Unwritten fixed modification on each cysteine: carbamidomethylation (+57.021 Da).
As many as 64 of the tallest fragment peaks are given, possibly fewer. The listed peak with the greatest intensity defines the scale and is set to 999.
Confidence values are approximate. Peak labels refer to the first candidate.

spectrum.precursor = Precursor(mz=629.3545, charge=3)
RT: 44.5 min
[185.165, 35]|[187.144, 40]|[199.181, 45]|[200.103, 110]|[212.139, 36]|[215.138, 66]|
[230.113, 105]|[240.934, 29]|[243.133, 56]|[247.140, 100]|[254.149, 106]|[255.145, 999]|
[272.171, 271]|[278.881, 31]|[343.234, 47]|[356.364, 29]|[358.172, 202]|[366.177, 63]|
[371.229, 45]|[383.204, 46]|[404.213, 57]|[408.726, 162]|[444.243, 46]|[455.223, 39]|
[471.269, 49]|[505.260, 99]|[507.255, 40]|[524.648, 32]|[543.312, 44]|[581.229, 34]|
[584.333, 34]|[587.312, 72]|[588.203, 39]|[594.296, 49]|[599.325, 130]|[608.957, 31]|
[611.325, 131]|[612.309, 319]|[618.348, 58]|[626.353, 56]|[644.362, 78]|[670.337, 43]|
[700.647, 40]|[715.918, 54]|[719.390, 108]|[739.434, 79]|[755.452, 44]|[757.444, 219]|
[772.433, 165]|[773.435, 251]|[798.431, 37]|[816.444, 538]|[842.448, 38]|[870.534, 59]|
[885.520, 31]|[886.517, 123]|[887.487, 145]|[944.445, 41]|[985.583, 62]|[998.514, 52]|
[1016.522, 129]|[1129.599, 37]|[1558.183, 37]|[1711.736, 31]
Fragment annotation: y(4) = 404.213, y(5) = 505.260, y(6) = 618.348, y(7) = 719.390, y(8) = 816.444, y(8)^2+ = 408.726, y(9) = 887.487, y(10) = 1016.522, y(11) = 1129.599, b(4) = 444.243, b(5) = 543.312, b(6) = 644.362, b(7) = 757.444, b(8) = 870.534, b(11)^2+ = 584.333, y(8)-H2O = 798.431, y(10)-H2O = 998.514, b(6)-H2O = 626.353, b(7)-H2O = 739.434
Likeliest peptide: DSKLVTILEAPTLTAADK (99%)
Mods: none; Theoretical neutral mass: 1885.0408 Da; Mass error: +0.5 ppm; Backbone bonds with an ion: 11 of 17; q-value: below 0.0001; Protein: ATP synthase subunit 5, mitochondrial (CTHT_0005850, G0RY90); Location: 80-97; Species: Chaetomium thermophilum; Neutral mass: 1885.042 Da; Order taken from the database: D1-L4, A15-K18

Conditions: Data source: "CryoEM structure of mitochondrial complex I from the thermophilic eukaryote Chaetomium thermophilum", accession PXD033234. Source organism: Thermochaetoides thermophila. Recorded for this sample: material: purified mitochondrial complex I. Cleaved with trypsin. The mass spectrometer used was Orbitrap Fusion Lumos, with HCD as the fragmentation method.